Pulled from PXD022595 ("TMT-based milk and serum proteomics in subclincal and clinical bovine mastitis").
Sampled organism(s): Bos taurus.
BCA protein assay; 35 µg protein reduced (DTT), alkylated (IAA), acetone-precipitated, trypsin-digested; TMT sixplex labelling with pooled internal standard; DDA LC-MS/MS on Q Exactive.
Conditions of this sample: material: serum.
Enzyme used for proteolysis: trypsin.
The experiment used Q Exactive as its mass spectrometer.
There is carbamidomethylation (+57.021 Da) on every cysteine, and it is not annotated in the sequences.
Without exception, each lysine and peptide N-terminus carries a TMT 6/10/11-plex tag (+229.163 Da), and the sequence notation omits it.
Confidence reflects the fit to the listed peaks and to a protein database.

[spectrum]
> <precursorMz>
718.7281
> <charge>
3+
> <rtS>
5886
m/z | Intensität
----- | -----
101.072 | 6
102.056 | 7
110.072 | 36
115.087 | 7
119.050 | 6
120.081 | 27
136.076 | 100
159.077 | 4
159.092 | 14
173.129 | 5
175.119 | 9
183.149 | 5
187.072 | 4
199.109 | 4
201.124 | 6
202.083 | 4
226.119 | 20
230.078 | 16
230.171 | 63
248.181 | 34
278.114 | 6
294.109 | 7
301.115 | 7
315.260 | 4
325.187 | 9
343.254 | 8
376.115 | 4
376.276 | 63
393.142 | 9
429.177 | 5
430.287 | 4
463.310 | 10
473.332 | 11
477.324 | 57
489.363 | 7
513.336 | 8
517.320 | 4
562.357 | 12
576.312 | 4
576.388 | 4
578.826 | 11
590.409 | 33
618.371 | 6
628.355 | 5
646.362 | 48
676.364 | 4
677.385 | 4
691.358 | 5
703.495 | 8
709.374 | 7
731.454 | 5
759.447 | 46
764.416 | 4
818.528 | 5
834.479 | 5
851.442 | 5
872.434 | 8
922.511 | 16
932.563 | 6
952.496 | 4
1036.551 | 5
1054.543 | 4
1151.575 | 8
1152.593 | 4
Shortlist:
1. ISSEIYNDANDLLTK | 99%
Modified residues: only the fixed ones | Elemental formula: C89[13C]8H158N20[15N]2O32 | Calculated mass: 2153.1622 Da | Mass error: +0.1 ppm | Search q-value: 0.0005 | Organism: Bos taurus
Peak assignments: 102.06 -> imm E, 136.08 -> imm Y, 159.08 -> internal DA-CO, 187.07 -> internal DA, 202.08 -> internal ND-CO, 230.08 -> internal ND, 230.17 -> intact tag, 278.11 -> internal YN, 301.12 -> internal NDA, 315.26 -> a1, 343.25 -> b1, 376.28 -> y1, 393.14 -> internal YND, 430.29 -> b2, 477.32 -> y2, 517.32 -> b3, 590.41 -> y3, 618.37 -> a4, 628.36 -> b4-H2O, 646.36 -> b4, 703.50 -> y4, 731.45 -> a5, 759.45 -> b5, 922.51 -> b6, 932.56 -> y6, 1036.55 -> b7, 1151.58 -> b8